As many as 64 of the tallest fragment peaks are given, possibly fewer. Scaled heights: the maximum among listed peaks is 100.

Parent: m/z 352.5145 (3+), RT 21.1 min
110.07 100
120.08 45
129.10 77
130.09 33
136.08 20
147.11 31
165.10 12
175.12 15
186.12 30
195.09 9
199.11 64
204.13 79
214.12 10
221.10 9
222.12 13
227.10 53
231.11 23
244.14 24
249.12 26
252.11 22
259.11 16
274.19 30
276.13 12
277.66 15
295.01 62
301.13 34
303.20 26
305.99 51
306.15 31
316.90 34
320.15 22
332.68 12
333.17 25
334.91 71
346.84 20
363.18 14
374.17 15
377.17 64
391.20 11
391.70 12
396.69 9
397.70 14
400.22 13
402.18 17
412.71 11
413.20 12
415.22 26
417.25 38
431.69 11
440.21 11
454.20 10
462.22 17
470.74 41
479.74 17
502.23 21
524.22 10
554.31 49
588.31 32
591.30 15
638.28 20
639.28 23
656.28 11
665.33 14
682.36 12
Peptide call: PEFQHNVGK, 0.99
Modified residues: none
Calculated monoisotopic mass: 1054.5196 Da
Organism: Homo sapiens
Neutral mass: 1054.522 Da
Order not fixed by the main ion series: none
Peak annotations: y1 +K (147.11); y2 +G (204.13); y3 +V (303.20); y4 +N (417.25); y5 +H (554.31); y5++ (277.66); y6 +Q (682.36); y7++ +F (415.22); y8++ +E (479.74); b2 +PE (227.10); b3 +F (374.17); b4 +Q (502.23); b5++ +H (320.15); b6++ +N (377.17); y1-H2O (129.10); y1-NH3 (130.09); y2-H2O (186.12); y4-NH3 (400.22); y6-NH3 (665.33); y6-NH3++ (333.17); y8-H2O++ (470.74); a2 (199.11); p-NH3+++ (346.84); int. NV (214.12); int. HN (252.11); int. FQ (276.13); imm(H) (110.07); imm(F) (120.08)

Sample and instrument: The sample material stems from Homo sapiens. How were the ions fragmented? By HCD.